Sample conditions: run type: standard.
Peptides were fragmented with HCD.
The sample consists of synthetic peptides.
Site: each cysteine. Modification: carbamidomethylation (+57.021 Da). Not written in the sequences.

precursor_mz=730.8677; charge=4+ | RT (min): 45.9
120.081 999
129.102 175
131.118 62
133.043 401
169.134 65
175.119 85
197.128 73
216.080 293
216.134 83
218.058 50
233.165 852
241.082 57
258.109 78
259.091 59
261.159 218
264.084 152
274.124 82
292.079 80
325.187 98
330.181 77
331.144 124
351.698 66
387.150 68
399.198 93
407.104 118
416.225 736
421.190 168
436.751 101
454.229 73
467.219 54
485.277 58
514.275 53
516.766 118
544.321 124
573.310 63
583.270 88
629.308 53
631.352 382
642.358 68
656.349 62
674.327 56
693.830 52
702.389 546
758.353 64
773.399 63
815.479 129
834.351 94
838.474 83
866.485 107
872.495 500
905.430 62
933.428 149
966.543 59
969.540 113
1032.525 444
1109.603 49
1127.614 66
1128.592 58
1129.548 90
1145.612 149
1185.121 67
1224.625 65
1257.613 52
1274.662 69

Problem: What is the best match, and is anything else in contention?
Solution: FLCMDSALRVPVQEELCGLASKPGSR (confidence 99%)

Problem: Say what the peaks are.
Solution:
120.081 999 imm(F)
129.102 175 none
131.118 62 none
133.043 401 imm(C(cam))
169.134 65 internal-VP-CO
175.119 85 y1
197.128 73 internal-VP
216.080 293 none
216.134 83 internal-SK
218.058 50 internal-CG
233.165 852 a2
241.082 57 internal-EE-H2O
258.109 78 internal-QE
259.091 59 internal-EE
261.159 218 b2
264.084 152 internal-CM-CO
274.124 82 internal-LC
292.079 80 internal-CM
325.187 98 internal-PVQ
330.181 77 none
331.144 124 internal-LCG
351.698 66 y7^2
387.150 68 internal-QEE
399.198 93 y4-NH3
407.104 118 internal-CMD
416.225 736 y4
421.190 168 b3
436.751 101 y9^2
454.229 73 internal-PVQE
467.219 54 none
485.277 58 none
514.275 53 none
516.766 118 y10^2
544.321 124 y5
573.310 63 y11^2
583.270 88 internal-PVQEE
629.308 53 none
631.352 382 y6
642.358 68 none
656.349 62 none
674.327 56 none
693.830 52 none
702.389 546 y7
758.353 64 none
773.399 63 none
815.479 129 y8
834.351 94 none
838.474 83 none
866.485 107 none
872.495 500 y9
905.430 62 none
933.428 149 none
966.543 59 none
969.540 113 none
1032.525 444 y10
1109.603 49 none
1127.614 66 none
1128.592 58 y11-NH3
1129.548 90 none
1145.612 149 y11
1185.121 67 y22^2
1224.625 65 none
1257.613 52 none
1274.662 69 y12